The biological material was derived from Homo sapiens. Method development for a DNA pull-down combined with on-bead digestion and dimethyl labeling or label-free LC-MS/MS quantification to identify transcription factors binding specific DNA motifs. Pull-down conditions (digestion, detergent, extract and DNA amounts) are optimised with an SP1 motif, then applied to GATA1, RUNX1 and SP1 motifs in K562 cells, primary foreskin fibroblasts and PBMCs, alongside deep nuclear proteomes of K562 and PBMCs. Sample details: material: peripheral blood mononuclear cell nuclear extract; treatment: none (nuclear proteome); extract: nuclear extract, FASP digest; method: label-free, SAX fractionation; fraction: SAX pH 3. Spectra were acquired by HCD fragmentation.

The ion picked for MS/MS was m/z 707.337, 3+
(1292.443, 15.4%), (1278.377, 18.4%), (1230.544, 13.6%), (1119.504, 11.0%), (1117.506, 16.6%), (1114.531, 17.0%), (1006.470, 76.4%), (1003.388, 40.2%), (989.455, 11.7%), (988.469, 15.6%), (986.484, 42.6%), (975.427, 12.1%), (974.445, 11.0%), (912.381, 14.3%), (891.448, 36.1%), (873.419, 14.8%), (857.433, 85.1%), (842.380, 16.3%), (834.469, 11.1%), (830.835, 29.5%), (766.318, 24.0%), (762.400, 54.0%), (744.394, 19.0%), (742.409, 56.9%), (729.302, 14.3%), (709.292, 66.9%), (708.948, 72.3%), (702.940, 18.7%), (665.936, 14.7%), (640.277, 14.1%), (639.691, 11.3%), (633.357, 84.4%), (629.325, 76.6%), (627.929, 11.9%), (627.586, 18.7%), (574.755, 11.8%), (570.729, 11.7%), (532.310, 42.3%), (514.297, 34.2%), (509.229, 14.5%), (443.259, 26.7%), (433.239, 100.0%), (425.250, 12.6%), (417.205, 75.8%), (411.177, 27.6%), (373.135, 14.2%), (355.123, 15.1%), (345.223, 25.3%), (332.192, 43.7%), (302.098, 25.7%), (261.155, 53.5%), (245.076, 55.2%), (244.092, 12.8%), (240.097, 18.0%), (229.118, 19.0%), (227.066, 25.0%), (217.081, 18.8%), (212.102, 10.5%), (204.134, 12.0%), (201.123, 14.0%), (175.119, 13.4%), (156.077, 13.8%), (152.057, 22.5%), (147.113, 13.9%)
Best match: KGGTVADLDEQDEETVTAGGK
Confidence in the match: 99%
Chemical formula: C86H142N24O38
Explained intensity: 59%
Backbone bonds with an ion: 16 of 20
Order not fixed by the main ion series: K1-V5
Peaks accounted for: y1 = 147.113, internal TV = 201.123, y2 = 204.134, internal DE-CO = 217.081, internal DE-H2O = 227.066, internal DL = 229.118, internal QD = 244.092, internal DE = 245.076, y3 = 261.155, y4 = 332.192, internal DEQ-H2O = 355.123, internal DEQ = 373.135, b5-H2O = 425.250, y5 = 433.239, b5 = 443.259, b6 = 514.297, y6 = 532.310, b7 = 629.325, y7 = 633.357, b8 = 742.409, y8-H2O = 744.394, y8 = 762.400, b9 = 857.433, y9 = 891.448, b10 = 986.484, y10-H2O = 988.469, y10 = 1006.470, b11 = 1114.531, y11-NH3 = 1117.506